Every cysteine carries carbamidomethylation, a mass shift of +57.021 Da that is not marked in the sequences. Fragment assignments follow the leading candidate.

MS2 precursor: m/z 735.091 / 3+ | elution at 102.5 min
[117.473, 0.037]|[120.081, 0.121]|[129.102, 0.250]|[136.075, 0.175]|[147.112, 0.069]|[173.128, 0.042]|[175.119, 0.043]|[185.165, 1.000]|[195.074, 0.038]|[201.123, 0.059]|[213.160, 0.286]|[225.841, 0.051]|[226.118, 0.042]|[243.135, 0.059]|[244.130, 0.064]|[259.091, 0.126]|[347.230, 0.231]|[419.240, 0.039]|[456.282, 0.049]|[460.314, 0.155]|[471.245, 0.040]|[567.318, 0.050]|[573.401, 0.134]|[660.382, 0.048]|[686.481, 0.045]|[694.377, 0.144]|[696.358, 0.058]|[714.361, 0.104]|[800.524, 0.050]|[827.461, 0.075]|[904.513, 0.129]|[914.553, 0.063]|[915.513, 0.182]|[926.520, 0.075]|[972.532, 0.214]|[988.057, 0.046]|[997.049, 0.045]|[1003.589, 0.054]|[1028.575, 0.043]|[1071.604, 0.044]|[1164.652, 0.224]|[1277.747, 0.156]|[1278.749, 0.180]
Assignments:
185.165  a2
213.160  b2
129.102  y1-H2O
347.230  y3
1164.652  y10
972.532  b17^2
1278.749  y11 13C
136.075  imm. Y
1277.747  y11
460.314  y4
573.401  y5
259.091  internal-EE
926.520  b8
827.461  b7
147.112  y1
244.130  internal-DK
914.553  y8
243.135  internal-IE
201.123  internal-LS
800.524  y7
456.282  internal-LDKV
686.481  y6
173.128  internal-LS-CO
471.245  b4
ID: VIEELDKVLSYNNLLISLK
Confidence: high, 99%
Chemical formula: C101H171N23O31; Intensity explained: 74%; Bonds covered: 13 of 18; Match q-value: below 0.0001; Source protein: Protein TIC110, chloroplastic (LOC101267641, A0A3Q7IWU6); Location: 367-385; Species: Solanum lycopersicum

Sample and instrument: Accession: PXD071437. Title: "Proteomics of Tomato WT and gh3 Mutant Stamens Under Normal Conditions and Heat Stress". organism=Solanum lycopersicum. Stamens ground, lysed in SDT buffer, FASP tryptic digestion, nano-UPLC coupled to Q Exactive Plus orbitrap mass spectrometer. Conditions of this sample: strain: Micro-Tom; material: stamens from 10 mm floral buds. Digest: trypsin.